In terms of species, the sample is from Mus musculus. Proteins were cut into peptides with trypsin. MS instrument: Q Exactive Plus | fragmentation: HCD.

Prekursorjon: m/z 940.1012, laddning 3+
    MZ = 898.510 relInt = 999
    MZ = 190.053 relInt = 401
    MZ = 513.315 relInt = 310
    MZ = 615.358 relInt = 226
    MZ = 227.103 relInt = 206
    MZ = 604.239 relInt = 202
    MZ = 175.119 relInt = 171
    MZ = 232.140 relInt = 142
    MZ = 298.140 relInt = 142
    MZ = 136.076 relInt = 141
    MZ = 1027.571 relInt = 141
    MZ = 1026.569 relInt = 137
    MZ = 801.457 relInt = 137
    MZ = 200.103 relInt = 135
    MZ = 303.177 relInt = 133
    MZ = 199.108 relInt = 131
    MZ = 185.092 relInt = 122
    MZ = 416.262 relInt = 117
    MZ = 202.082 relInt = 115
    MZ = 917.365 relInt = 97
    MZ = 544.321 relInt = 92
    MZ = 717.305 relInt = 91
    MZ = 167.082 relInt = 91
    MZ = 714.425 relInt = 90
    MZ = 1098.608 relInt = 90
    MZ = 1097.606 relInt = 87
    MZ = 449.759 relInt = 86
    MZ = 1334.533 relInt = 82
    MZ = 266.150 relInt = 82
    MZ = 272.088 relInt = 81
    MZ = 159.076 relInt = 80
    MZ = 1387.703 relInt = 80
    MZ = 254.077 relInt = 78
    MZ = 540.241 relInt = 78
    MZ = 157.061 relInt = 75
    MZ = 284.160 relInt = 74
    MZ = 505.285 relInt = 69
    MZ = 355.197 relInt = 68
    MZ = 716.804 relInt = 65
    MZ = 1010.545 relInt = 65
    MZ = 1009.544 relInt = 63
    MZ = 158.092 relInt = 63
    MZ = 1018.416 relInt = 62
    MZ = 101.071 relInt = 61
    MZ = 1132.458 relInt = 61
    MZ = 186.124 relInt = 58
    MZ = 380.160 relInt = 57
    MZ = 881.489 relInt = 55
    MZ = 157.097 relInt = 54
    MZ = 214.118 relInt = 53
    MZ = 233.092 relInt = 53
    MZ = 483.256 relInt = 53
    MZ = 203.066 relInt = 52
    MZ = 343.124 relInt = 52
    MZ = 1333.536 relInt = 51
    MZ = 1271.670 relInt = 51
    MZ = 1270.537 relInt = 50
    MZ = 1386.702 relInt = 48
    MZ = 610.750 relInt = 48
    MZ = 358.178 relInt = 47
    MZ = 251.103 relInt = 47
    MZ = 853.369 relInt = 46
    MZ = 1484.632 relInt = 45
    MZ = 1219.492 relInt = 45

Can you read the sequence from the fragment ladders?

The precursor m/z of 940.1012 at charge 3+ translates to a neutral mass of 2817.282 Da.

Series: y; read from: C-terminus; start: water plus a proton (19.018):
y1 175.119: +156.101 = R
y2 232.140: +57.021 = G
y3 303.177: +71.037 = A
y4 416.262: +113.085 = L/I
y5 544.321: +128.059 = Q
y6 615.358: +71.037 = A
y7 714.425: +99.067 = V
y8 801.457: +87.032 = S
y9 898.510: +97.053 = P
y10 1026.569: +128.059 = Q
y11 1097.606: +71.037 = A
y13 1271.670: +174.064 = a mass that would fit S + S
y14 1386.702: +115.032 = D
From the last y ion to the intact peptide (MH+): 1431.59 = an unresolved gap

In the b series, reading runs from the N-terminus and begins at a proton (1.007):
b1 190.053: +189.046 = M(+15.99) with the terminal +42.01
b 604.239: +414.186 = an unresolved gap
b 917.365: +313.126 = an unresolved gap
b 1018.416: +101.051 = T
b 1132.458: +114.042 = N
b 1219.492: +87.034 = S
b 1333.536: +114.044 = N

The complement of y 1386.702 lies 99.06 from b 1333.536: V

Sequence with mass gaps: (+42.01)-M(+15.99)<414.186><313.126>TNSNVD<174.064>AQPSVAQLAGR. Each L may be isoleucine.

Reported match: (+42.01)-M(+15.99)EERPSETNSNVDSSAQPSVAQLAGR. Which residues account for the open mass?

The gap of 414.186 is EER, calculated 414.186.
The gap of 313.126 is PSE, calculated 313.127.
The gap of 174.064 is SS, calculated 174.064.
Total: 2817.284 Da calculated, 2817.282 Da from the precursor.

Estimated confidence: 0.99
Peaks accounted for:
101.071 → immonium Q
157.097 → internal PS-CO
158.092 → y1-NH3
159.076 → internal SA
167.082 → internal PS-H2O
175.119 → y1
185.092 → internal PS
186.124 → internal NV-CO
190.053 → b1
200.103 → internal AQ
202.082 → internal NS
203.066 → internal DS
214.118 → internal NV
232.140 → y2
266.150 → internal PSV-H2O
284.160 → internal PSV
303.177 → y3
355.197 → internal PSVA
416.262 → y4
449.759 → y9(2+)
483.256 → internal PSVAQ
540.241 → b4-CH4SO
544.321 → y5
604.239 → b4
615.358 → y6
714.425 → y7
716.804 → b12(2+)
717.305 → b12(2+) 13C
801.457 → y8
853.369 → b7-CH4SO
881.489 → y9-NH3
898.510 → y9
917.365 → b7
1009.544 → y10-NH3
1010.545 → y10-NH3 13C
1018.416 → b8
1026.569 → y10
1027.571 → y10 13C
1097.606 → y11
1098.608 → y11 13C
1132.458 → b9
1219.492 → b10
1271.670 → y13
1333.536 → b11
1334.533 → b11 13C
1386.702 → y14
1387.703 → y14 13C